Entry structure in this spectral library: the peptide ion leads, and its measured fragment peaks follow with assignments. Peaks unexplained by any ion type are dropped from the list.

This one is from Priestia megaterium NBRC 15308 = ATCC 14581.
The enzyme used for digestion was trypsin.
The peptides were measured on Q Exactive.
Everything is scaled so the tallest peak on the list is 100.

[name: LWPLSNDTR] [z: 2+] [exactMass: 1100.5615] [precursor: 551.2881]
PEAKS
#1 86.097/100.0 = L/I immonium
#2 87.056/2.6 = N immonium
#3 112.088/2.4 = R-NH3 immonium
#4 158.093/2.6 = y1-NH3
#5 159.092/11.4 = W immonium
#6 175.119/21.2 = y1
#7 272.175/31.2 = a2
#8 276.166/47.2 = y2
#9 300.171/10.2 = b2
#10 592.269/20.0 = y5
#11 705.353/7.3 = y6
#12 802.402/9.1 = y7
Assignment confidence: very high